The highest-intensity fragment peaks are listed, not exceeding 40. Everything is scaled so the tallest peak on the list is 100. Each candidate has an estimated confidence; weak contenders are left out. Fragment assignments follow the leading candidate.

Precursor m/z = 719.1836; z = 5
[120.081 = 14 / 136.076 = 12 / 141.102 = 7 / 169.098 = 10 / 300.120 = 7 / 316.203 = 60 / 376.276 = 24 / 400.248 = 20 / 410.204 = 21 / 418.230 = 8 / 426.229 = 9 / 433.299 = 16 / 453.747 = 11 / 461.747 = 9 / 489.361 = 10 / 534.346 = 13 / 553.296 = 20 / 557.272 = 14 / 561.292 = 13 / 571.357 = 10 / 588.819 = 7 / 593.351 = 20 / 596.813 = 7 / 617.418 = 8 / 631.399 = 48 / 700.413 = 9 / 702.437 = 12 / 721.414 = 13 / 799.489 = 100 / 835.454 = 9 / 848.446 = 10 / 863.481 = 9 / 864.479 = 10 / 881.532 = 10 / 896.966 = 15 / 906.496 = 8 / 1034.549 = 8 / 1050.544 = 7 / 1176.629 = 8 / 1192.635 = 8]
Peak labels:
376.276,y1
848.446,y14²⁺
896.966,y15²⁺
700.413,y4-H2O
120.081,F immonium
136.076,Y immonium
Sequences that fit:
1) [TMT6plex]-SPEEGAETPVYLALLPPGAEGPHGQFVQDK[TMT6plex] [60%]
Observed mass: 3590.882 Da

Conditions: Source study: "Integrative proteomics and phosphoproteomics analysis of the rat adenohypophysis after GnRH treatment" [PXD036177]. Organism of origin: Rattus norvegicus. The peptides come from proteins digested with trypsin. Acquisition: HCD on Q Exactive HF.